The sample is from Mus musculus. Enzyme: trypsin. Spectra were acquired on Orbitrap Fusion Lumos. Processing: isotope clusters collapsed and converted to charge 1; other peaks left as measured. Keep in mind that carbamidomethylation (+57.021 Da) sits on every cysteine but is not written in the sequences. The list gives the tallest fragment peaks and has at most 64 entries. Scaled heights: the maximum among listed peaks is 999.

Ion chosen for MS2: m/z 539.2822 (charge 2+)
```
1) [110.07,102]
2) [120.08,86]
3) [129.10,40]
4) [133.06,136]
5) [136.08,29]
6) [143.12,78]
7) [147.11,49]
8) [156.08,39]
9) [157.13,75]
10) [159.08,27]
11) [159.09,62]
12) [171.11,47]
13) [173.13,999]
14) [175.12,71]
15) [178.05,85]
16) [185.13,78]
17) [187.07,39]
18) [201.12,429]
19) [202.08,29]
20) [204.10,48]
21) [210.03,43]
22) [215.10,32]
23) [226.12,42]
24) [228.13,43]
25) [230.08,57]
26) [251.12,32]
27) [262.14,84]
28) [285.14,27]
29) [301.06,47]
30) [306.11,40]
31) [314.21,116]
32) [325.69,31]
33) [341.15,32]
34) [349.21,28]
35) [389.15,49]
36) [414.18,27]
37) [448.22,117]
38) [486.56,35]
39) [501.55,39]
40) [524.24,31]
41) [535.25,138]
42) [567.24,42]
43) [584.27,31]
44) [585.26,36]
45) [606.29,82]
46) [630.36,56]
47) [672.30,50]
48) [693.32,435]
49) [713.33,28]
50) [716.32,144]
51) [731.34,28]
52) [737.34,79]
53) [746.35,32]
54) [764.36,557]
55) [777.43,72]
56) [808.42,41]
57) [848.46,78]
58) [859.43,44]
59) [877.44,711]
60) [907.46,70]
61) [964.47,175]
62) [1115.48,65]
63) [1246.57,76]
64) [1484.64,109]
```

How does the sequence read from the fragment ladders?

Precursor: m/z 539.2822; charge: 2+; neutral mass: 1076.550 Da.

The y ladder begins at 19.018 (water plus a proton) and is read from the C-terminus:
y1 147.11: +128.09 = K
y2 262.14: +115.03 = D
y3 448.22: +186.08 = W
y4 535.25: +87.03 = S
y5 606.29: +71.04 = A
y6 693.32: +87.03 = S
y7 764.36: +71.04 = A
y8 877.44: +113.08 = L/I
What remains between the final y ion and the whole peptide (MH+)? 200.12 = a gap, perhaps L/I + S, or T + V

With a proton (1.007) as the starting point, the b ladder from the N-terminus reads:
b2 201.12: +200.11 = a gap, perhaps L/I + S, or T + V
b3 314.21: +113.09 = L/I

Putting the steps together: (200.11 Da)LASASWDK. This is not a full sequence. L is written for L/I.

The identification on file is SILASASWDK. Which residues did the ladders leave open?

Gap 200.11 -> SI (200.116)
The whole peptide comes to 1076.550 Da, against 1076.550 measured.

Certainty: near certain
Interpreted peaks: 147.11 is y1 | 262.14 is y2 | 448.22 is y3 | 535.25 is y4 | 606.29 is y5 | 693.32 is y6 | 764.36 is y7 | 877.44 is y8 | 201.12 is b2 | 314.21 is b3 | 129.10 is y1-H2O | 746.35 is y7-H2O | 859.43 is y8-H2O | 173.13 is a2 | 157.13 is int LA-CO | 159.08 is int AS | 185.13 is int LA | 389.15 is int SWD | 159.09 is immonium W